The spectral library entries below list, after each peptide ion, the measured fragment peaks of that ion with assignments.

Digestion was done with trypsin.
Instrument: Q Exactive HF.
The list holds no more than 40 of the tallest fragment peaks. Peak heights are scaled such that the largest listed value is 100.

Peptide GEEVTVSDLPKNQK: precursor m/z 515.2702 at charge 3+
120.08=21.7
124.04=14.4
128.11=10.0
129.10=100.0 (y1-H2O)
136.08=19.4
141.07=62.9
141.10=10.8
147.11=10.0 (y1)
159.08=90.4 (a2)
173.13=92.0
175.12=21.3
183.11=32.5
185.09=22.0
187.07=72.9 (b2)
187.11=11.9
201.09=13.0
201.12=65.4
211.11=11.4
213.09=28.3
218.00=11.8
226.15=36.0
229.12=18.3
240.13=14.9
258.15=9.9 (y2-NH3)
270.11=11.2
284.12=9.7 (int VSD-H2O)
302.14=12.5 (int VSD)
312.16=23.4
316.11=19.9 (b3)
340.20=10.6 (int PKN)
389.22=17.5 (y3)
465.26=13.4 (y8^2)
468.26=14.1 (int PKNQ)
498.26=11.4
504.27=22.7
597.34=16.1 (y5-NH3)
614.36=87.4 (y5)
727.44=20.8 (y6)
842.46=12.3 (y7)
929.51=45.3 (y8)
Est. probability: 99%